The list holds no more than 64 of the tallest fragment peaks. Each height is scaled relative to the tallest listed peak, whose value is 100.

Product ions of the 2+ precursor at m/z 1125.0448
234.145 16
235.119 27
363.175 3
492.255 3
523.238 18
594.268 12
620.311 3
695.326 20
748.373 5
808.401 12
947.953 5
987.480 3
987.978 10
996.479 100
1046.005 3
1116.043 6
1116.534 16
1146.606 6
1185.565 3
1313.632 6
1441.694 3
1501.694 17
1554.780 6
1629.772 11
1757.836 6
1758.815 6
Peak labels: {"y2": 234.145, "internal PH": 235.119, "internal PHQ": 363.175, "b5": 492.255, "y5": 523.238, "y6": 594.268, "b6": 620.311, "y7": 695.326, "b7": 748.373, "y8": 808.401, "y18^2+": 947.953, "y19-18^2+": 987.480, "y19-17^2+": 987.978, "y19^2+": 996.479, "y20^2+": 1046.005, "p-18^2+": 1116.043, "p-17^2+": 1116.534, "y11": 1185.565, "y13": 1313.632, "b14": 1441.694, "y15": 1501.694, "b15": 1554.780, "y16": 1629.772, "y17": 1757.836}
Putative IDs:
* ASVPHQQSTGAFMVLTASSDSK, very high, 99%
Mods: none | Share of listed intensity explained: 96% | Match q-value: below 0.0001 | Protein's organism: Pseudomonas putida | Neutral mass: 2248.075 Da | Residues the ladder does not order: A1-S2, S8-T9, G10-A11, F12-V14, S18-D20, S21-K22

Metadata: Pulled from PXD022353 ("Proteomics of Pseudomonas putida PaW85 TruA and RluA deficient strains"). The sample was obtained from Pseudomonas putida KT2440. The protein sample was treated with trypsin for digestion. The peptides were measured on LTQ Orbitrap XL.